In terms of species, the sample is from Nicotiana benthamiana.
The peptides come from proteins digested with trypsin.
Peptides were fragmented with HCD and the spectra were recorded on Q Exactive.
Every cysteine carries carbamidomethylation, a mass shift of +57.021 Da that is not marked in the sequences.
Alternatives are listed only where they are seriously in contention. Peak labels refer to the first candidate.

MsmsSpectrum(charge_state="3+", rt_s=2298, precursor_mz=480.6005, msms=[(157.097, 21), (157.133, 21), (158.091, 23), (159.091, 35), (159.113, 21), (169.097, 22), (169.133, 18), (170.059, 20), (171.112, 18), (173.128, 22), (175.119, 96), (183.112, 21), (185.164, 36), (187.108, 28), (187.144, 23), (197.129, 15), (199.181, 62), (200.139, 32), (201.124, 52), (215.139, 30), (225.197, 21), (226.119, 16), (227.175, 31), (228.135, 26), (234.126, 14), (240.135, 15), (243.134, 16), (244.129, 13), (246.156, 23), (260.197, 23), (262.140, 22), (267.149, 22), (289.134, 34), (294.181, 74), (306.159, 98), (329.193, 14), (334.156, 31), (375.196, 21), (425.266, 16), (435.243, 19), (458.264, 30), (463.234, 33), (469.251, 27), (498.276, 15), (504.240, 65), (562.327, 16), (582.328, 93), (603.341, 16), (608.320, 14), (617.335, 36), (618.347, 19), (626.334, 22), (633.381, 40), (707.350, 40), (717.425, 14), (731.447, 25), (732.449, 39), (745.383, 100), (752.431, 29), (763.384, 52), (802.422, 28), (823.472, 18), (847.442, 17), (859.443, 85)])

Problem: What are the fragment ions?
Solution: 158.091 = y1-NH3 | 169.097 = b3-H2O 2+ | 175.119 = y1 | 226.119 = b4-H2O 2+ | 246.156 = y2 | 375.196 = y3 | 504.240 = y4 | 582.328 = b5 | 617.335 = y5 | 745.383 = y7 | 752.431 = b7 | 823.472 = b8

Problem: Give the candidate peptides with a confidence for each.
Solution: KPENLLGALEEAR
Confidence: 99%

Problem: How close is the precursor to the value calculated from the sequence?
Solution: m/z (calc) = 480.5999; error = +1.2 ppm.

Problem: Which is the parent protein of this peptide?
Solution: Probable alanine--tRNA ligase, chloroplastic (LOC104219178, A0A1U7W1I3, Nicotiana sylvestris), residues 970 to 982 (shared; other genes: 2).